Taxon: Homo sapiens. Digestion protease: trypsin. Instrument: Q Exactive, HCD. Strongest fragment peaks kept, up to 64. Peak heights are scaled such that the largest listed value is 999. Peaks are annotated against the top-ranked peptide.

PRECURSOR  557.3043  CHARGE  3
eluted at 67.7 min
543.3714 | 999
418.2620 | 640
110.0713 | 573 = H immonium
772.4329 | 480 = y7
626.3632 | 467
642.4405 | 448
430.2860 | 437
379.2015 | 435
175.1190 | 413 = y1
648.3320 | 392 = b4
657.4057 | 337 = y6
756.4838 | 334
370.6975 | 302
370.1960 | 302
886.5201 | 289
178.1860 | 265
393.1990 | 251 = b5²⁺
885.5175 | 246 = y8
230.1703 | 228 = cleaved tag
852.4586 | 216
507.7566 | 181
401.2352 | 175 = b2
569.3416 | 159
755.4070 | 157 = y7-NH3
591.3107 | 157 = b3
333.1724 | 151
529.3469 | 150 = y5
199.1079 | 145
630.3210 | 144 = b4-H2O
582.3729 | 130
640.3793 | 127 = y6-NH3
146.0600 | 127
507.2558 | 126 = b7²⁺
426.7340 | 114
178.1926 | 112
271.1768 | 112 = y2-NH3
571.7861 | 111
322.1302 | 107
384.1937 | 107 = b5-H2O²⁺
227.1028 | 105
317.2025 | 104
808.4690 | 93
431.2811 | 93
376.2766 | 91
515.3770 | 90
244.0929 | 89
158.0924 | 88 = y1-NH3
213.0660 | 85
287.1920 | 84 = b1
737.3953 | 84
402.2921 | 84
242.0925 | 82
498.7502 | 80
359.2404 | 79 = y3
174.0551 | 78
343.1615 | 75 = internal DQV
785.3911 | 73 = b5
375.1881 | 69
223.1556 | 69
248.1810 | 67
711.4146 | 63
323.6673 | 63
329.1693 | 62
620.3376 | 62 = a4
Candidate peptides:
1. [TMT6plex]-GNW[Trp->Kynurenin]GHLDQVAALR - fairly high
PTMs: a TMT 6/10/11-plex tag on the N-terminus and oxidation to kynurenine on W3 | Molecular formula: C70[13C]4H117N22[15N]O21 | Source protein: Liver carboxylesterase 1 (CES1, P23141) | Location: 187-199